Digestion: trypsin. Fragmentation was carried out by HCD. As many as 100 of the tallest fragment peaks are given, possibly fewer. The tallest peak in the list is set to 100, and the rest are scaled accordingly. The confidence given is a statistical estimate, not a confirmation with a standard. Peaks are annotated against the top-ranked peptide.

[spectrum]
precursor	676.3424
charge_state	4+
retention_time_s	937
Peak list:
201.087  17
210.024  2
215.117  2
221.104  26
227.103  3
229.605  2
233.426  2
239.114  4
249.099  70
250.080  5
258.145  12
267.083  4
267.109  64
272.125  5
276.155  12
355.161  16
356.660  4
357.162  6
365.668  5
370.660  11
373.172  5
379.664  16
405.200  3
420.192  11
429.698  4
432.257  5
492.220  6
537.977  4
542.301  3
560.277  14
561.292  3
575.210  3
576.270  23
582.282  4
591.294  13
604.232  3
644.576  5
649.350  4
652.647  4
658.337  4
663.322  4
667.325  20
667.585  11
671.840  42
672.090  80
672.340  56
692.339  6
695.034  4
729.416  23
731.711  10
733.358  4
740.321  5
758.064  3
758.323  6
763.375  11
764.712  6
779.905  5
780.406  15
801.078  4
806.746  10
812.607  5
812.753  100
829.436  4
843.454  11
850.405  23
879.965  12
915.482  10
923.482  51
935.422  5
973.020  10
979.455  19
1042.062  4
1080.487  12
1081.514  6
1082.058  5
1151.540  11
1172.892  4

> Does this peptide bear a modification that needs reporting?
No, there is none to report.

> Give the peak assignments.
276.155: y2; 405.200: y3; 729.416: y6; 843.454: y7; 779.905: y13²⁺; 829.436: y14²⁺; 879.965: y15²⁺; 923.482: y16²⁺; 973.020: y17²⁺; 780.406: y20³⁺; 812.753: y21³⁺; 267.109: b2; 758.323: b6; 379.664: b6²⁺; 420.192: b11³⁺; 258.145: y2-H2O; 249.099: b2-H2O; 604.232: b5-NH3; 740.321: b6-H2O; 370.660: b6-H2O²⁺; 239.114: a2; 671.840: parent-H2O⁴⁺; 672.090: parent-NH3⁴⁺; 227.103: PE internal; 355.161: PEQ internal; 492.220: HPEQ internal; 672.340: parent-NH3⁴⁺ 13C

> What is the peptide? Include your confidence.
EHPEQHVSTVNSKEEKNPVKEEK
Estimated confidence: 99%